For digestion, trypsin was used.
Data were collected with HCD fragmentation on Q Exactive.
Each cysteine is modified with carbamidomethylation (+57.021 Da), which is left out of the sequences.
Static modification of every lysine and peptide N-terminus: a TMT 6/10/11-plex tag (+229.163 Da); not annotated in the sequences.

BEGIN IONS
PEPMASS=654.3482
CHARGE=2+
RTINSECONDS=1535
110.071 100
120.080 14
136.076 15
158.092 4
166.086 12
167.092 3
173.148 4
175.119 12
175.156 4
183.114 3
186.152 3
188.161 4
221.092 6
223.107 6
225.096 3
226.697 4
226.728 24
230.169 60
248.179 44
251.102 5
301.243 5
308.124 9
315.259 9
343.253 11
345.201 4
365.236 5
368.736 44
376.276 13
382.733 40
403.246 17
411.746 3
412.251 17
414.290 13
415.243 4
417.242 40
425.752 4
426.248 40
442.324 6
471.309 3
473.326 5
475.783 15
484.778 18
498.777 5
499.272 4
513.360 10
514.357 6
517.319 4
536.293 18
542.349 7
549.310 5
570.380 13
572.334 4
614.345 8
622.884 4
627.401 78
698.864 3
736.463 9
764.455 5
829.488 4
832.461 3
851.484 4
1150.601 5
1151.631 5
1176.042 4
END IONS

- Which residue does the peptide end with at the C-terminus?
  Phenylalanine [F].

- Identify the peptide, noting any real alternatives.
  IAVGGHSYGAF
Posterior probability: 99%

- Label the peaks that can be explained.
  110.071 is Imm-H, 627.401 is b5, 230.169 is whole tag, 417.242 is b7-H2O²⁺, 382.733 is b6²⁺, 426.248 is b7²⁺, 536.293 is b9²⁺, 136.076 is Imm-Y, 120.080 is Imm-F, 570.380 is b4, 414.290 is b2, 166.086 is y1, 343.253 is b1, 513.360 is b3, 736.463 is a6, 308.124 is int(SYG), 315.259 is a1, 223.107 is int(SY-CO), 221.092 is int(YG), 514.357 is b3 iso1, 498.777 is b8-H2O²⁺, 764.455 is b6, 251.102 is int(SY), 851.484 is b7, 499.272 is b8-H2O²⁺ iso1, 167.092 is y1 iso1, 225.096 is int(HS)

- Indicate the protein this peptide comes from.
  Probable glutamyl endopeptidase, chloroplastic (GEP, Q8VZF3), residues 774 to 784 (not unique: other genes encoding it, 4).

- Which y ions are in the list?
  y1.

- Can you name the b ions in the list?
  b1, b2, b3, b4, b5, b6, b7 and b9.

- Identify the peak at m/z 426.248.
  m/z 426.248 is labelled b7²⁺, which refers to the first 7 residues (IAVGGHS), charge 2+.